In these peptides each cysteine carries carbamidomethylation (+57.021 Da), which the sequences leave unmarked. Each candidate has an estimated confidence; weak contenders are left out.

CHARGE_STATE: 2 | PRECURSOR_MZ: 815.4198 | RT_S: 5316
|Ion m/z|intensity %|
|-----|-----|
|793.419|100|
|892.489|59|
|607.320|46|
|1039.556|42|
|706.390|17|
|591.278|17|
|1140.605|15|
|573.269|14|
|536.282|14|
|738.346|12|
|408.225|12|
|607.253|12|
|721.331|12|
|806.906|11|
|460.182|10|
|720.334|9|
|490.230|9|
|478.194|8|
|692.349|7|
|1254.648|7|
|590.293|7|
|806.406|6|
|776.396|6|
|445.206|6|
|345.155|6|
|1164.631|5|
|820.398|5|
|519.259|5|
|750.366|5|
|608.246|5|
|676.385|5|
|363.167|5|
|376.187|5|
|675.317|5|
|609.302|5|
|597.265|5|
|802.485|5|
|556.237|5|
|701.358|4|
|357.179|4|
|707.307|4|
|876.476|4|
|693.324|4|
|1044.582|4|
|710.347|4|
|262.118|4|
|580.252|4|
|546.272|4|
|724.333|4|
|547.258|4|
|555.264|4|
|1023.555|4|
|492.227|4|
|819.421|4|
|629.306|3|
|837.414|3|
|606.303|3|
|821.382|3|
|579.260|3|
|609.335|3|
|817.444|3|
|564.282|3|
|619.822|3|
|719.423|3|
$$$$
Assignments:
408.225  y3+ +NFK
536.282  y4+ +Q
607.320  y5+ +A
706.390  y6+ +V
793.419  y7+ +S
892.489  y8+ +V
1039.556  y9+ +F
1140.605  y10+ +T
1254.648  y11+ +N
701.358  y12++ +F
376.187  b3+ +IDF
490.230  b4+ +N
591.278  b5+ +T
738.346  b6+ +F
837.414  b7+ +V
519.259  y4-NH3+
590.293  y5-NH3+
776.396  y7-NH3+
750.366  y13-NH3++
573.269  b5-H2O+
720.334  b6-H2O+
710.347  a6+
806.406  precursor-H2O++
806.906  precursor-NH3++
262.118  int FN
345.155  int FNT-H2O
363.167  int FNT
478.194  int DFNT
Call: IDFNTFVSVAQNFK
Est. probability: 99%
Could also be: none
Modified residues: none | Chemical formula: C76H112N18O22 | Measured neutral mass: 1628.825 Da

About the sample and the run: This sample is of Adineta vaga origin. Experimental condition: material: whole animal soluble protein extract. The protease used was trypsin. The data come from timsTOF Pro.